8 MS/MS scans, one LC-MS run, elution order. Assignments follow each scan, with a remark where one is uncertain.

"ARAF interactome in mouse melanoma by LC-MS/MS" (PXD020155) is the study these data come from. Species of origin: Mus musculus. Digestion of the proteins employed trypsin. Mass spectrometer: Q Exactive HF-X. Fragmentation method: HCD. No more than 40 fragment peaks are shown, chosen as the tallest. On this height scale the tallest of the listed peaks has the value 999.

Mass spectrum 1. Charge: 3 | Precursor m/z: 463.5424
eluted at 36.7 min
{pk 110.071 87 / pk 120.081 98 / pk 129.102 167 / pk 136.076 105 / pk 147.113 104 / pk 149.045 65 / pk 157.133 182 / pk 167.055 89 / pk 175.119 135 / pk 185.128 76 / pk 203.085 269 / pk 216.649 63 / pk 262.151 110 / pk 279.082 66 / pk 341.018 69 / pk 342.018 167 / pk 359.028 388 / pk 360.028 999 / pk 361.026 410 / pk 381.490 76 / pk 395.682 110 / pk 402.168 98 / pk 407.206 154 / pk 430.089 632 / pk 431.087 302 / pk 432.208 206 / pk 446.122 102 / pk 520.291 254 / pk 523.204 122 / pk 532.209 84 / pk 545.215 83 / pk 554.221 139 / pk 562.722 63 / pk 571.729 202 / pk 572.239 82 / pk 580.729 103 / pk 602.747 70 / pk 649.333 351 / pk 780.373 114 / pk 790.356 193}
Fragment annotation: 157.133: a2, 175.119: y1, 185.128: b2, 262.151: y2, 402.168: y12^3, 545.215: y11-H2O^2, 554.221: y11^2, 602.747: y12^2
Possible identities: {"IAPPDGTAGPPDSR + a calcium ion in place of two protons (+37.947 Da) (site open)": "40%"}

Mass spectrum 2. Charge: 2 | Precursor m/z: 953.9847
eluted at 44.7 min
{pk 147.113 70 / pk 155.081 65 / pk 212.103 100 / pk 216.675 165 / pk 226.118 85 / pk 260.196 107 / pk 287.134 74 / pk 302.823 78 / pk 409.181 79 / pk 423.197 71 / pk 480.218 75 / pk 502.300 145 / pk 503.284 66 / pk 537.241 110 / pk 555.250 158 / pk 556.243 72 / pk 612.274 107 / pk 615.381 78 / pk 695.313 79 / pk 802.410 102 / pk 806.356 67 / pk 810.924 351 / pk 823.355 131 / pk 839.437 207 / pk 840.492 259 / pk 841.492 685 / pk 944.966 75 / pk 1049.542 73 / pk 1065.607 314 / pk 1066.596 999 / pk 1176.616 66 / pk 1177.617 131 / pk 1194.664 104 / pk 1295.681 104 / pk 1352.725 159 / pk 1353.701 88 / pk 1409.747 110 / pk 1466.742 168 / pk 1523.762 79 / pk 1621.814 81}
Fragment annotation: 147.113: y1, 155.081: internal GP, 212.103: b3-H2O, 226.118: internal QP, 260.196: y2, 287.134: b4, 423.197: b6-H2O, 480.218: b7-H2O, 502.300: y4, 537.241: b8-H2O, 555.250: b8, 612.274: b9, 615.381: y5, 695.313: b10-H2O, 802.410: y16-NH3^2, 810.924: y16^2, 823.355: b11-H2O, 839.437: y17^2, 840.492: y7, 944.966: precursor-H2O^2, 1049.542: y9-NH3, 1066.596: y9, 1177.617: y10-NH3, 1194.664: y10, 1295.681: y11, 1352.725: y12, 1409.747: y13, 1466.742: y14, 1523.762: y15
Possible identities: {"ASAGPGGGGTQPQ[+0.9840]PQLNQLK": "60%", "ASAGPGGGGTQPQPQ[+0.9840]LNQLK": "35%"}
Same sequence; the site is what is uncertain.

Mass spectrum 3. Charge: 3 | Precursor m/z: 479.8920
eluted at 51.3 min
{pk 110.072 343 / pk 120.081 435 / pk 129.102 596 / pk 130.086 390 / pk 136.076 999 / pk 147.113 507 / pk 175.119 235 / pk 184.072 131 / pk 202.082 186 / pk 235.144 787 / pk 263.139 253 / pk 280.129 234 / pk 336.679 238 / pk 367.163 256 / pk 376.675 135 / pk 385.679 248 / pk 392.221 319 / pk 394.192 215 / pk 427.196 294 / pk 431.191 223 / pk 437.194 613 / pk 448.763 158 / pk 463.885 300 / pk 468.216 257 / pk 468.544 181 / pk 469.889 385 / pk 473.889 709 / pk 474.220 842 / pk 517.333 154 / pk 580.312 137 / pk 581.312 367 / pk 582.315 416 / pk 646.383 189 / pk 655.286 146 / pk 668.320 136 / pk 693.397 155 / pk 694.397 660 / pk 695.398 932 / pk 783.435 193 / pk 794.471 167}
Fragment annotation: 120.081: imm. F, 129.102: y1-H2O, 130.086: y1-NH3, 147.113: y1, 385.679: y6-NH3^2, 394.192: y6^2, 473.889: precursor-H2O^3, 474.220: precursor-NH3^3
Possible identities: {"SMRFEDFLARK with a calcium ion in place of two protons (+37.947 Da) (unlocalised)": "40%"}

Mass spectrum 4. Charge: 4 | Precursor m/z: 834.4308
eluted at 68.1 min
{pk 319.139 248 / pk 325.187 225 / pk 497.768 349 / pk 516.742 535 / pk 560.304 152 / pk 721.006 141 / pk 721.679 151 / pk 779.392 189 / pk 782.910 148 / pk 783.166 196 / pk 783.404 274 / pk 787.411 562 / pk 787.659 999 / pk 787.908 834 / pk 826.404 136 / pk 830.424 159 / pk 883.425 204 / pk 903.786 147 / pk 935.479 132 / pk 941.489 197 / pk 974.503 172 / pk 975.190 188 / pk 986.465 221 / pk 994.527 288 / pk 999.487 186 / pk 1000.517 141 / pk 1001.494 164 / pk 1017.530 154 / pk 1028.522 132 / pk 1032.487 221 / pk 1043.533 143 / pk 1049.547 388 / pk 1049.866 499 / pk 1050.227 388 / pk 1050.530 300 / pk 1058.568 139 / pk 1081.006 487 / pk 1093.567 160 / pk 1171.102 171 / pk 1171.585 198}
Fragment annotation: 325.187: internal PQV, 497.768: y9^2, 560.304: y5, 721.006: y21^3, 787.411: y30^4, 787.659: y30^4 13C, 787.908: y30^4 13C2, 903.786: y26^3, 941.489: y27^3, 974.503: y28^3, 994.527: y9, 1032.487: y20^2, 1049.547: y30^3, 1081.006: y21^2
Possible identities: {"TSPQVLGHILKPGTTESGALSLDPSHIGDLQK + a calcium ion in place of two protons (+37.947 Da) (site open)": "40%"}

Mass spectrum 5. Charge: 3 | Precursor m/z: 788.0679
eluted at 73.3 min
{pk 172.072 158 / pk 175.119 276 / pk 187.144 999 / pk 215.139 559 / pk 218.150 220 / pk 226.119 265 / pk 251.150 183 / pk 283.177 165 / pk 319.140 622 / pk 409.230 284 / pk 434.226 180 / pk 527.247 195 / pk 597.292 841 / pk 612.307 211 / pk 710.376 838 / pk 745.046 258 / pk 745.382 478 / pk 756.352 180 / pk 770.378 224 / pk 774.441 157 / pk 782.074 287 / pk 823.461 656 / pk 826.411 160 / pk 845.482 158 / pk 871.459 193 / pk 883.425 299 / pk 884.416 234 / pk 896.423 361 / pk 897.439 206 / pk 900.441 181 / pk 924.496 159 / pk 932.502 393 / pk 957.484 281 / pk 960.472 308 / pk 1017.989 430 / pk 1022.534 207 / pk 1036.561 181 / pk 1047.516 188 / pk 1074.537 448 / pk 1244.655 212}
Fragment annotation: 175.119: y1, 187.144: a2, 215.139: b2, 409.230: y3, 597.292: y5, 710.376: y6, 770.378: b14^2, 823.461: y7, 896.423: b8, 960.472: y17^2, 1017.989: y18^2, 1036.561: y9, 1074.537: y19^2
Possible identities: {"TIIDKSSEMGIENVILGMPHR with a sodium ion in place of a proton (+21.982 Da) (unlocalised)": "90%"}

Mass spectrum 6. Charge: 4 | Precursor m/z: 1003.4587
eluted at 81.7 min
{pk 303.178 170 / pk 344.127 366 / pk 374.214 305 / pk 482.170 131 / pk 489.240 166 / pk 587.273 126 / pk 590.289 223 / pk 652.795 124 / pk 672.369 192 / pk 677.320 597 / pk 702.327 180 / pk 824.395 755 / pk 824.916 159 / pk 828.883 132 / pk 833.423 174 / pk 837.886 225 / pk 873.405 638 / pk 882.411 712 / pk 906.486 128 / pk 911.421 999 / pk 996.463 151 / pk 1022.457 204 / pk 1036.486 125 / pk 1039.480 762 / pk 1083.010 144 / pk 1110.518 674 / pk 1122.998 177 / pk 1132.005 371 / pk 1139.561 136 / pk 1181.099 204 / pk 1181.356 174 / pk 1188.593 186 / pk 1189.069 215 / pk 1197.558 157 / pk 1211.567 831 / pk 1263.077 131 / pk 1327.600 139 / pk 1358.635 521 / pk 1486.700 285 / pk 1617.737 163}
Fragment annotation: 303.178: y3, 344.127: internal PMD, 374.214: y4, 489.240: y5, 587.273: b10^2, 590.289: y6, 652.795: b11^2, 677.320: y7, 702.327: b12^2, 824.395: y8, 833.423: b16-H3PO4^2, 837.886: b15-H2O^2, 873.405: b16-H2O^2, 882.411: b16^2, 911.421: y9, 996.463: b18^2, 1022.457: y10-NH3, 1036.486: b9, 1039.480: y10, 1110.518: y11, 1132.005: b21-H2O^2, 1197.558: b22^2, 1211.567: y12, 1263.077: b23^2, 1358.635: y13, 1486.700: y14, 1617.737: y15
Possible identities: {"IRSTST[+79.9663]PNVHMVSTTAPMDSSLMQFTAQSFSTDAAGR": "40%", "IRSTS[+79.9663]TPNVHMVSTTAPMDSSLMQFTAQSFSTDAAGR": "25%", "IRS[+79.9663]TSTPNVHMVSTTAPMDSSLMQFTAQSFSTDAAGR": "25%", "IRST[+79.9663]STPNVHMVSTTAPMDSSLMQFTAQSFSTDAAGR": "10%"}
Same sequence; the site is what is uncertain.

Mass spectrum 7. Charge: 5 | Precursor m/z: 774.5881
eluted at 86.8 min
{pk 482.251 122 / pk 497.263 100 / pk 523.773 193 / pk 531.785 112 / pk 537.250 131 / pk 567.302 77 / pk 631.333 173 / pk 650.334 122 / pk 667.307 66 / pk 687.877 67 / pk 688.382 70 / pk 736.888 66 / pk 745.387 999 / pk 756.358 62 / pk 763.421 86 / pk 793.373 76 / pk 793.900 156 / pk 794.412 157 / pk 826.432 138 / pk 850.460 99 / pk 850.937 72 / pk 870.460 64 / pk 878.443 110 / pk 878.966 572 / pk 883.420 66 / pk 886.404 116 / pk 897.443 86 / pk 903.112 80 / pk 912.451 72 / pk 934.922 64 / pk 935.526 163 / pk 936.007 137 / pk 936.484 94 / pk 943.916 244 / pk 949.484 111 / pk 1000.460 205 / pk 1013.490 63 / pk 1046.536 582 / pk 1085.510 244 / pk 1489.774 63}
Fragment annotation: 482.251: b8^2, 497.263: b13^3, 523.773: y10^2, 531.785: b9^2, 537.250: y5, 567.302: b10^2, 631.333: b11^2, 650.334: y6, 687.877: b12^2, 688.382: b12^2 13C, 745.387: b13^2, 763.421: y7, 793.373: y15^2, 826.432: b7, 850.460: b15^2, 870.460: b16-NH3^2, 878.443: y8, 878.966: b16^2, 886.404: y17^2, 934.922: y18-H2O^2, 943.916: y18^2, 949.484: y9, 1000.460: y19^2, 1046.536: y10, 1085.510: y21^2, 1489.774: b13
Possible identities: {"AYQIRGHHVAQLDPLGILDADLDSSVPADIISSTDK with a potassium ion in place of a proton (+37.956 Da); the site is not settled": "90%"}

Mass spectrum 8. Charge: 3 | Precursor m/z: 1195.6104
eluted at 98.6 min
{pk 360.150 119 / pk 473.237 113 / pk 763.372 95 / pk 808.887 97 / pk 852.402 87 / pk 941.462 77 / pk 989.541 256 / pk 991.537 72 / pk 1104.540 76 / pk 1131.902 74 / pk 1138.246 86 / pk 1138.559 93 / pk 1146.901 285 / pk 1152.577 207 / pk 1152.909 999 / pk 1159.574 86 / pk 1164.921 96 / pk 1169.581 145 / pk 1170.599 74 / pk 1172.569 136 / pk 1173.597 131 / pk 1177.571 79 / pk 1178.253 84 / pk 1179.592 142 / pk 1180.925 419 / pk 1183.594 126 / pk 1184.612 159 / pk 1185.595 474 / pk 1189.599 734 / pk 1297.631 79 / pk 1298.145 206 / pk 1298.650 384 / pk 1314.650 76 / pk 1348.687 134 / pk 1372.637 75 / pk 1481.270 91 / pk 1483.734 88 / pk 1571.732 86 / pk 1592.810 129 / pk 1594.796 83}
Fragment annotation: 360.150: b4, 473.237: b5, 763.372: y6, 989.541: y8, 1189.599: precursor-H2O^3, 1348.687: y11, 1483.734: y25-NH3^2, 1592.810: y13
Possible identities: {"SSQGLEQQVAITRLEQISPFPFDLIMREAEK plus an aluminium ion in place of three protons (+23.958 Da), site not determined": "40%"}